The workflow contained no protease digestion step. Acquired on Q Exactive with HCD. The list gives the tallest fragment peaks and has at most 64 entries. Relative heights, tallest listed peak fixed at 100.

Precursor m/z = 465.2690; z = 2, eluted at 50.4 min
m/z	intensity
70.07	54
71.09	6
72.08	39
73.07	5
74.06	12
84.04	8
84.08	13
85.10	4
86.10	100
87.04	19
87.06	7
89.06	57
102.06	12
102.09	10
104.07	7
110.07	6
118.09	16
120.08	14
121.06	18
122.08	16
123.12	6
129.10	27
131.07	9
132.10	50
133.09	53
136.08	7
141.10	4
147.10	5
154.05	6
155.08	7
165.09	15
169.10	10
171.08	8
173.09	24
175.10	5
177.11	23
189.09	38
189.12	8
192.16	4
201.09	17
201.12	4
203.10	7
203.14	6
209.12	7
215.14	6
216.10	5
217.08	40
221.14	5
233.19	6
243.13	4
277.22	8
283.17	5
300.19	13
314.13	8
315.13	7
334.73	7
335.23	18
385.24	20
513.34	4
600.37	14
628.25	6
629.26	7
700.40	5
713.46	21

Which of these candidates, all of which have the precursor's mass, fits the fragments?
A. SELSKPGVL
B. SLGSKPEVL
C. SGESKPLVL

The answer is A.

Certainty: 95%
Matched peaks:
70.07: P immonium
72.08: V immonium
84.04: E-H2O immonium
84.08: K-NH3 immonium
86.10: L/I immonium
102.06: E immonium
132.10: y1
189.09: a2
217.08: b2
283.17: int(KPG)
385.24: y4
513.34: y5
600.37: y6
713.46: y7